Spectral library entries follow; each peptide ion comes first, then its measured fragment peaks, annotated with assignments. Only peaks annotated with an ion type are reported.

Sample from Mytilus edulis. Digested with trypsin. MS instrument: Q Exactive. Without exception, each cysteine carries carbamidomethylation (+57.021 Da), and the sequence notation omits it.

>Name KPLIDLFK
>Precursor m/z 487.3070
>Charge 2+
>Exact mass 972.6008
m/z	intensidade	atribuição
845.510	0.149	y7
827.496	0.017	b7
748.456	0.058	y6
680.431	0.024	b6
635.371	0.065	y5
567.346	0.025	b5
552.338	0.037	internal PLIDL
522.292	0.048	y4
478.796	0.022	precursor-NH3^2
439.253	0.111	internal PLID
423.257	0.051	y7^2
407.263	0.046	y3
342.201	0.043	internal LID
324.227	0.023	internal PLI
294.179	0.068	y2
261.158	0.070	internal LF
233.164	0.361	internal LF-CO
229.117	0.018	internal ID
226.154	0.059	b2
211.144	0.060	internal PL
201.123	0.018	internal ID-CO
183.148	0.075	internal PL-CO
147.112	0.191	y1
130.086	0.120	y1-NH3
129.102	0.265	y1-H2O
120.080	1.000	imm F
101.107	0.036	a1
86.096	0.474	imm L/I
84.081	0.685	imm K-NH3
70.065	0.262	imm P
//
Conf.: confident, 99%

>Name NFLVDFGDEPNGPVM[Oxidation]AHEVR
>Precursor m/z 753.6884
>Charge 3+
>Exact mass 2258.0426
m/z	intensidade	atribuição
1222.595	0.488	y11
1205.564	0.104	y11-NH3
1158.598	0.743	y11-CH4SO
1125.539	0.126	y10
1061.550	0.149	y10-CH4SO
1011.503	0.264	y9
954.485	0.253	y8
947.507	0.345	y9-CH4SO
758.353	0.179	y6
694.362	0.263	y6-CH4SO
667.323	0.157	y12-H2O^2
611.802	0.348	y11^2
611.326	0.329	y5
603.293	0.180	y11-NH3^2
579.803	0.157	y11-CH4SO^2
540.290	0.215	y4
506.254	0.103	y9^2
435.148	0.106	internal DFGD
403.228	0.188	y3
375.201	0.804	b3
358.176	0.121	b3-NH3
328.188	0.097	internal LVD
320.124	0.165	internal DFG
274.186	0.251	y2
263.101	0.107	internal DF
262.118	0.536	b2
235.107	0.161	internal DF-CO
234.123	1.000	a2
215.101	0.083	internal VD
212.102	0.129	internal PN
197.128	0.084	internal PV
175.119	0.206	y1
//
Conf.: confident, 99%